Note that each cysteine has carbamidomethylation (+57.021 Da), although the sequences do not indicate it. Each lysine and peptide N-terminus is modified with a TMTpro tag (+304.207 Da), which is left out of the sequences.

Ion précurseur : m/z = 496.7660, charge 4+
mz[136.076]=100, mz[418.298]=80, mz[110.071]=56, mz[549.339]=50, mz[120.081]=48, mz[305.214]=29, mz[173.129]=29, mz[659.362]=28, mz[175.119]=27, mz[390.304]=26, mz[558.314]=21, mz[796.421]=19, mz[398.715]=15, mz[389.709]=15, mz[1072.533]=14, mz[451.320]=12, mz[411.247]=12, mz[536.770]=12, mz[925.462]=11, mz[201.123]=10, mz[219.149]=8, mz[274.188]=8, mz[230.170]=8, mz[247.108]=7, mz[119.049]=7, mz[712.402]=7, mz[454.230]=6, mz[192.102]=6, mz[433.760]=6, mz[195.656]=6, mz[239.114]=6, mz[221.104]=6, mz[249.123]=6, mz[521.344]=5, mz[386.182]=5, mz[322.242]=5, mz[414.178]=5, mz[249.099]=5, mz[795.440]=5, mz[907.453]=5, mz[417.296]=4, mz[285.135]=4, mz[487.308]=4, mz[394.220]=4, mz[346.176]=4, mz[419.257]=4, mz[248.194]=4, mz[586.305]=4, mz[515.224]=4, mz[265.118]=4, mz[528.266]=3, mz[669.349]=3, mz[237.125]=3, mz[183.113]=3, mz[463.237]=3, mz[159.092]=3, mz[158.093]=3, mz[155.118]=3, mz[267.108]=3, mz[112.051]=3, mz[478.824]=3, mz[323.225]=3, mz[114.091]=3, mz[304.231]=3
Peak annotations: y1 = 175.12, y2 = 274.19, y3 = 411.25, y4 = 558.31, y5 = 659.36, y6 = 796.42, y6²⁺ = 398.72, y7 = 925.46, y7²⁺ = 463.24, y8 = 1072.53, y8²⁺ = 536.77, y9²⁺ = 586.31, b1 = 418.30, b2 = 549.34, b3 = 712.40, y1-NH3 = 158.09, y3-NH3 = 394.22, y6-H2O²⁺ = 389.71, y7-H2O = 907.45, y7-H2O²⁺ = 454.23, b4-H2O = 795.44, a1 = 390.30, a2 = 521.34, internal TV-CO = 173.13, internal TV-H2O = 183.11, internal TV = 201.12, internal HT-H2O = 221.10, internal YT-CO = 237.13, internal HT = 239.11, internal YT-H2O = 247.11, internal EH-H2O = 249.10, internal TF = 249.12, internal YT = 265.12, internal EH = 267.11, internal FH = 285.14, internal HTF = 386.18, internal FEH = 414.18, internal FEHT = 515.22, Imm-H = 110.07, Imm-F = 120.08, Imm-Y = 136.08, cleaved tag = 305.21
Hits:
1. IMYTVFEHTFHVR [0.99]
Mods: only the fixed ones; Mass error: -0.6 ppm; Share of listed intensity explained: 87%; Bonds covered: 12 of 12; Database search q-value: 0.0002; Protein match: Glycine--tRNA ligase (GARS1, P41250); Order not shown by the fragments: none

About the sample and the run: Organism of origin: Homo sapiens. Peptides were produced with trypsin as the protease. Acquisition details: instrument Orbitrap Exploris 480, fragmentation HCD.